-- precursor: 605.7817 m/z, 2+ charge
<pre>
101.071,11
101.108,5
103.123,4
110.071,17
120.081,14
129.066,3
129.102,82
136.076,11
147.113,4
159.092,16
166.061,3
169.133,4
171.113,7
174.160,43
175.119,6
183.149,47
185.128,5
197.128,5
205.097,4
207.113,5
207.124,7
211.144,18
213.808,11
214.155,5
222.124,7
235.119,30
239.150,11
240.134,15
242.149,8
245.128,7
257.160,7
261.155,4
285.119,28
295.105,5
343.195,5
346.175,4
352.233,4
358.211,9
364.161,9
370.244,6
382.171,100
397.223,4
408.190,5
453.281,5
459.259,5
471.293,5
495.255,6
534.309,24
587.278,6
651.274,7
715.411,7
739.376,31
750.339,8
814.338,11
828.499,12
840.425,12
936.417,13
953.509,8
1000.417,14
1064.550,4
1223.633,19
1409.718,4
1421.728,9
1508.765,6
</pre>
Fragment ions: 101.108 (K immonium); 129.102 (y1-18); 136.076 (Y immonium); 147.113 (y1); 159.092 (W immonium); 183.149 (a2); 211.144 (b2); 261.155 (y2); 397.223 (b3); 408.190 (y3); 587.278 (y6-64); 651.274 (y6); 750.339 (y7-64); 814.338 (y7); 936.417 (y8-64); 1000.417 (y8)
Proposed peptide: PIWYGADM(+15.99)NK
Conf.: good
Other candidates: none found
Modified residues: oxidation on M8 | Chemical formula: C55H79N13O16S | Calculated monoisotopic mass: 1209.5488 Da | Share of listed intensity explained: 31% | Bond coverage: 6 of 9 | Order not fixed by the main ion series: P1-I2, G5-D7

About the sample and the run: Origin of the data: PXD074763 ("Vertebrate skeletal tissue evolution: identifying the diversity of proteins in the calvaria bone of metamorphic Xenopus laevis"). The sample was prepared from Xenopus laevis. The study characterises the protein composition of calvaria (frontoparietal) bone from metamorphic Xenopus laevis tadpoles, to compare variation between sister proteins produced by gene duplication. Bone matrix proteins were extracted sequentially with guanidine (E1) and then EDTA (E2) and analysed by shotgun proteomics. Protease: trypsin. MS instrument: Q Exactive HF-X. Fragment m/z values are singly charged equivalents where a charge could be assigned, and as recorded otherwise.